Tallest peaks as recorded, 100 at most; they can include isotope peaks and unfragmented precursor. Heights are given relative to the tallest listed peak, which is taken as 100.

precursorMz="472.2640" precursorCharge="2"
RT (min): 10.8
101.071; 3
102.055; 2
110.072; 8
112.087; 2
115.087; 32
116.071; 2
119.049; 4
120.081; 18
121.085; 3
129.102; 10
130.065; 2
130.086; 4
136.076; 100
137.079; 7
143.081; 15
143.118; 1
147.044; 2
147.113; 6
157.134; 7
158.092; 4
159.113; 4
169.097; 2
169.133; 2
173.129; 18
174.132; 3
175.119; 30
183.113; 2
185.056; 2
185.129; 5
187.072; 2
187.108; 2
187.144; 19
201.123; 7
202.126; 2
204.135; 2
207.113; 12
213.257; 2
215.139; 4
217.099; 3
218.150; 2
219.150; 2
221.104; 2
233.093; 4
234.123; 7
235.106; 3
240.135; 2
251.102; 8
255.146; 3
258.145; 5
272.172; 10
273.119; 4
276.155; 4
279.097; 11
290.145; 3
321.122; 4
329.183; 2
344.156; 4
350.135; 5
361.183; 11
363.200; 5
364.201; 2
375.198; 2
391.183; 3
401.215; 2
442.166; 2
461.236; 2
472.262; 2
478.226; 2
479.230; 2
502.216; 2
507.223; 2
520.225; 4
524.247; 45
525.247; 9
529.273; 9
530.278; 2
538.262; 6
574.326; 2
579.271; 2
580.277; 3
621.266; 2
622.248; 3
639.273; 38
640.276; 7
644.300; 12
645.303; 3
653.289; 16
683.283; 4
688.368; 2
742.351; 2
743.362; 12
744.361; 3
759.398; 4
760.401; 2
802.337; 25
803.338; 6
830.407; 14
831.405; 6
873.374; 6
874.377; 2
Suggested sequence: IAANLDQAK [probable]
Mods: none
Precursor error: +0.0 ppm
Explained intensity: 8%
Backbone bonds with an ion: 6 of 8
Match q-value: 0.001
Protein: Uncharacterized protein YMR315W (YMR315W, Q04869)
Species: Saccharomyces cerevisiae
Peptide ends: one end was not made by the enzyme
Order not fixed by the main ion series: I1-A2, D6-Q7
Marked peaks: 129.102 y1-H2O; 201.123 y2-NH3; 157.134 a2; 147.113 y1; 185.129 b2; 759.398 y7; 130.086 y1-NH3; 101.071 imm Q; 329.183 y3-NH3; 461.236 y4; 688.368 y6; 760.401 y7 13C; 472.262 precursor 2+; 574.326 y5; 218.150 y2; 202.126 y2-NH3 13C

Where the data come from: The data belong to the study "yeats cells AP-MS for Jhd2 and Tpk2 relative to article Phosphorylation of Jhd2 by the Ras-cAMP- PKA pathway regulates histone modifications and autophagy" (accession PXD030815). The sample analysed here came from Saccharomyces cerevisiae. Proteolysis was carried out with trypsin. The spectra come from Q Exactive HF, and fragmentation was by HCD.